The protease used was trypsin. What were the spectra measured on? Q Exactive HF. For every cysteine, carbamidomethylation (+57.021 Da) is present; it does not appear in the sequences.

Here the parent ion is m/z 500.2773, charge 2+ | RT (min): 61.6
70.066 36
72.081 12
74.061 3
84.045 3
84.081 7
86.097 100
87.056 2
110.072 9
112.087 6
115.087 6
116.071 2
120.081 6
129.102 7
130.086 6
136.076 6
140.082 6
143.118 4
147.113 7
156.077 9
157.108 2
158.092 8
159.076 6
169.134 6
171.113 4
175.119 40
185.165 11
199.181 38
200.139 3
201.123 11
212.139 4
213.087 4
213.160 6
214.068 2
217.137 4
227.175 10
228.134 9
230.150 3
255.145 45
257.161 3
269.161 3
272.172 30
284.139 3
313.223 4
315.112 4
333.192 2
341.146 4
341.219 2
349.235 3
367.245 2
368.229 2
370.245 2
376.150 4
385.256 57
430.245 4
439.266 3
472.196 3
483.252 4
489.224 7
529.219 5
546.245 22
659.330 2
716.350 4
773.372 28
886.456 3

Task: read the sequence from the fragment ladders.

Precursor m/z 500.2773, charge 2+, neutral mass 998.540 Da.

The y series is read from the C-terminus and starts from water plus a proton (19.018):
y1 175.119: +156.101 = R
y(n) 489.224: +314.105 = residues not identified by this step
y(n) 546.245: +57.021 = G
y(n) 659.330: +113.085 = L/I
y(n) 716.350: +57.020 = G
y(n) 773.372: +57.022 = G
y(n) 886.456: +113.084 = L/I
The gap from the last y ion to the whole peptide (MH+) is 113.09, which corresponds to L/I

With a proton (1.007) as the starting point, the b ladder from the N-terminus reads:
b2 227.175: +226.168 = a gap consistent with L/I + L/I
b(n) 341.219: +114.044 = a gap consistent with N, or G + G

The steps fix LLGGLG<gap 314.105>R, where a mass stands for residues that they leave open. Any L could be I.

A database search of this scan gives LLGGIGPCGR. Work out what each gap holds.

PC(cam)G accounts for the 314.105 gap (calc. 314.105).
Its calculated mass is 998.533 Da, and the precursor gives 998.540.

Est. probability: 0.90
Assigned peaks:
mz,ion
70.066,imm. P
86.097,imm. L/I
112.087,imm. R-NH3
143.118,int. LG-CO
157.108,y1-H2O
158.092,y1-NH3
171.113,int. LG
175.119,y1
199.181,a2
227.175,b2
228.134,int. LGG
313.223,a4
315.112,int. GPC
341.219,b4
472.196,y4-NH3
489.224,y4
529.219,y5-NH3
546.245,y5
659.330,y6
716.350,y7
773.372,y8
886.456,y9